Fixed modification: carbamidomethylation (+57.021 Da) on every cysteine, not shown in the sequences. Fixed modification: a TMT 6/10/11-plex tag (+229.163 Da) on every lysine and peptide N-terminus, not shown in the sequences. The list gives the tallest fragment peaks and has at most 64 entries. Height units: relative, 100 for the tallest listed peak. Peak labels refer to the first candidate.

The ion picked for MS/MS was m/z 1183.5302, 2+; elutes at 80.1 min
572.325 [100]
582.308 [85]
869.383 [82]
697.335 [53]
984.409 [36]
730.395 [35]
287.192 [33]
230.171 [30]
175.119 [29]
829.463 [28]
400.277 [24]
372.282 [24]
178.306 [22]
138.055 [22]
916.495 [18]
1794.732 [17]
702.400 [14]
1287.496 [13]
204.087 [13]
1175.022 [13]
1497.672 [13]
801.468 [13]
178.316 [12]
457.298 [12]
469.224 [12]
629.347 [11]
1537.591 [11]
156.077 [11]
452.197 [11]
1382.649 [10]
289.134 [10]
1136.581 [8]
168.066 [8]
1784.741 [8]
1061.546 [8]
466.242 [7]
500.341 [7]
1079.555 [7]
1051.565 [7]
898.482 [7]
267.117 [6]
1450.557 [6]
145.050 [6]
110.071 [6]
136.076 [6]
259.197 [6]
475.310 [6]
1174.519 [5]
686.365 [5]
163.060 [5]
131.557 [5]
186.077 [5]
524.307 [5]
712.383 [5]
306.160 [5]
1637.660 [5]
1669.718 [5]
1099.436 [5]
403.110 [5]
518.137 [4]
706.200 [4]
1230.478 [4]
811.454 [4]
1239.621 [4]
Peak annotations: 175.119 is y1 +R | 306.160 is y2 +M | 469.224 is y3 +Y | 582.308 is y4 +I | 697.335 is y5 +D | 869.383 is y7 +GD | 984.409 is y8 +D | 1099.436 is y9 +D | 1230.478 is y10 +M | 1287.496 is y11 +G | 1450.557 is y12 +Y | 1537.591 is y13 +S | 1794.732 is y16 +GTV | 287.192 is b1 +G | 400.277 is b2 +I | 457.298 is b3 +G | 572.325 is b4 +D | 629.347 is b5 +G | 730.395 is b6 +T | 829.463 is b7 +V | 916.495 is b8 +S | 1079.555 is b9 +Y | 1136.581 is b10 +G | 1382.649 is b12 +MD | 1497.672 is b13 +D | 1669.718 is b15 +GD | 1784.741 is b16 +D | 289.134 is y2-17 | 452.197 is y3-17 | 712.383 is b6-18 | 811.454 is b7-18 | 898.482 is b8-18 | 1061.546 is b9-18 | 259.197 is a1 | 372.282 is a2 | 702.400 is a6 | 801.468 is a7 | 1051.565 is a9 | 1174.519 is parent-18(2+) | 1175.022 is parent-17(2+) | 403.110 is internal DDGD | 136.076 is immonium Y | 230.171 is cleaved tag
First choice: GIGDGTVSYGMDDGDDIYMR - 0.99
Modifications: only the fixed ones | Calculated mass: 2365.0405 Da | Mass error: +2.3 ppm | Matched intensity: 83% | Bond coverage: 18 of 19 | Measured neutral mass: 2365.046 Da

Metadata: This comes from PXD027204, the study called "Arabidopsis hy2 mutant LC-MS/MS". Species: Arabidopsis thaliana. Sample conditions: strain: Col-4; material: seedlings; genotype: wild type; medium: half-strength Murashige and Skoog, 1% sucrose, agar; fraction: 5. Proteolytic enzyme: trypsin. Acquisition details: instrument Orbitrap Fusion Lumos, fragmentation HCD.